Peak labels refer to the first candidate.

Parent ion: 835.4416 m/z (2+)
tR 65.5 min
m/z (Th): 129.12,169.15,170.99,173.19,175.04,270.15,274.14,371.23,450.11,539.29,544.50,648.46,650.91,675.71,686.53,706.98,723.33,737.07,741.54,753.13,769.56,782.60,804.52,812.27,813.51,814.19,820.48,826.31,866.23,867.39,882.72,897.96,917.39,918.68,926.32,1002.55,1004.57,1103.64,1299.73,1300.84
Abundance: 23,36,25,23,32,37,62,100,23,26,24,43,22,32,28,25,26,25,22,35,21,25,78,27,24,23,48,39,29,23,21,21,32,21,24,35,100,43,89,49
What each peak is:
175.04,y1
274.14,y2
648.46,y6
804.52,y8
917.39,y9
1004.57,y10
1103.64,y11
1299.73,y13
371.23,b4
866.23,b9
450.11,b5-H2O
170.99,a2
539.29,a6
826.31,parent-H2O²⁺
1300.84,y13 13C
Match: TPGDPVVSLGVGTTDVR
Certainty: 0.99
Other contenders: none in contention
Modified residues: none
Chemical formula: C71H120N20O26
Monoisotopic mass: 1668.8683 Da
Share of listed intensity explained: 54%
Protein: Bacterial alpha-2-macroglobulin MG10 domain-containing protein (TGME49_288000, S8EWM8)
Measured neutral mass: 1668.869 Da
Residues whose order the peaks leave open: T1-D4, P5-V6, G10-V11, G12-D15

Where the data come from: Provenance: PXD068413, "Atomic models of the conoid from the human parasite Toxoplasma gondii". Organism of origin: Toxoplasma gondii. Isolated conoid preparation run on 12% Bis-Tris SDS-PAGE, lanes cut into three sections and pooled, in-gel trypsin digestion; 2 h gradient on C18 CSH nanocolumn, Orbitrap Eclipse OT-IT-HCD. Cleaved with trypsin. MS instrument: Orbitrap Eclipse. Low-resolution MS/MS; allow 0.5 m/z on fragment masses.